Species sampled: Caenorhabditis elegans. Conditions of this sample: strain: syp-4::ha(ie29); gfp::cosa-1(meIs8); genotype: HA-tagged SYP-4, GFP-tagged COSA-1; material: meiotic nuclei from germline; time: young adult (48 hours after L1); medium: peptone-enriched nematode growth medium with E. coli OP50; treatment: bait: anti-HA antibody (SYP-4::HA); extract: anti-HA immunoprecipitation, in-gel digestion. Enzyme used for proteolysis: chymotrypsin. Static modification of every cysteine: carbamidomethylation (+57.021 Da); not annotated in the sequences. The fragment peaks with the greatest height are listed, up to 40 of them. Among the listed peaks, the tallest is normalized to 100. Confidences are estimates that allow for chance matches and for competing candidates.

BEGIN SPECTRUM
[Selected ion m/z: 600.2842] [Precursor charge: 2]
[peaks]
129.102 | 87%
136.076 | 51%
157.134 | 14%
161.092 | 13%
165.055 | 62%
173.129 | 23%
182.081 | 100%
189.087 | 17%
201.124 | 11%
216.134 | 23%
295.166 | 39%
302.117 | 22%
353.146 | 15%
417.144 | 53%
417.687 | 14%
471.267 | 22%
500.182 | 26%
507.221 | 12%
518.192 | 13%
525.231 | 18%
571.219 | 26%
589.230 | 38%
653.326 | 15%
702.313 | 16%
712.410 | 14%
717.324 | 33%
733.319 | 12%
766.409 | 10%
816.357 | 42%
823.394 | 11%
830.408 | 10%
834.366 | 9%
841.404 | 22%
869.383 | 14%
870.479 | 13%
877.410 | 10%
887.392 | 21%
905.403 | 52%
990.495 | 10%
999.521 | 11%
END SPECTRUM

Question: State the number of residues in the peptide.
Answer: Number of residues: 11.

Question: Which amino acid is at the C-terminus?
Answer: Tyrosine [Y].

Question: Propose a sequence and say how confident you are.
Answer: TSKPGM(ox)DTALY, near certain, 98%

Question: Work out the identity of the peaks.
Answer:
mz,ion
182.081,y1 +Y
295.166,y2 +L
189.087,b2 +TS
733.319,b7
834.366,b8 +T
417.687,b8 2+
905.403,b9 +A
816.357,b8-H2O
841.404,b9-CH4SO
887.392,b9-H2O
161.092,a2
877.410,a9
302.117,int. PGM(ox)
417.144,int. PGM(ox)D
518.192,int. PGM(ox)DT
589.230,int. PGM(ox)DTA
136.076,imm Y

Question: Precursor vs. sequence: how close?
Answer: Theory gives m/z 600.2843; the error is then -0.1 ppm.